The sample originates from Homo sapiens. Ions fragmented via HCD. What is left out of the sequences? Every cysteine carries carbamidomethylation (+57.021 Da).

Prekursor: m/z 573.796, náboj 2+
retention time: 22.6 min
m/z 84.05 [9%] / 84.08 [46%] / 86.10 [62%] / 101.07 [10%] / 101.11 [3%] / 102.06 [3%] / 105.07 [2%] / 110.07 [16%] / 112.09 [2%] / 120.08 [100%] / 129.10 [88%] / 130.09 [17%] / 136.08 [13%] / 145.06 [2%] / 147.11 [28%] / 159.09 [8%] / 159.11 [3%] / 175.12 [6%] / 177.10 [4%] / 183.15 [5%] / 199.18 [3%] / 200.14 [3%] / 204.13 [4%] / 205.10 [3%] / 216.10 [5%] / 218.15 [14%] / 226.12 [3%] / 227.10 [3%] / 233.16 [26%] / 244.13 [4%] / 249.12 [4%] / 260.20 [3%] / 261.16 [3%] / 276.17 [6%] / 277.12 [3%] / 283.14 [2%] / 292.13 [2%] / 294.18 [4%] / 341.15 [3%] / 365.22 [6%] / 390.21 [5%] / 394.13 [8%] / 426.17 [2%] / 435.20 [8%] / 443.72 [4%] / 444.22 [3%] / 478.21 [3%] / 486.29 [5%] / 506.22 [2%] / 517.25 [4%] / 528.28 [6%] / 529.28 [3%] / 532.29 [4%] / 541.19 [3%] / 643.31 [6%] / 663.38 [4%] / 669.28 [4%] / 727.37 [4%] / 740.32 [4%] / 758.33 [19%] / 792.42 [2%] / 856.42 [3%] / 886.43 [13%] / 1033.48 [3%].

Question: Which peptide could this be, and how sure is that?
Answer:
1. LFKDDYFAK - 99%

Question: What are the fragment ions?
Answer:
84.08,Imm-K-NH3
86.10,Imm-L/I
101.11,Imm-K
120.08,Imm-F
129.10,y1-H2O
130.09,y1-NH3
136.08,Imm-Y
147.11,y1
200.14,y2-H2O
218.15,y2
233.16,a2
244.13,b4-NH3(2+)
261.16,b2
276.17,int FK
365.22,y3
394.13,int DDY
426.17,int DYF
435.20,y7-NH3(2+)
443.72,y7(2+)
506.22,int FKDD
517.25,y8(2+)
528.28,y4
541.19,int DDYF
643.31,y5
740.32,y6-H2O
758.33,y6
886.43,y7

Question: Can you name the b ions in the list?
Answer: b2.

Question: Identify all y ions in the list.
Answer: y1, y2, y3, y4, y5, y6, y7 and y8.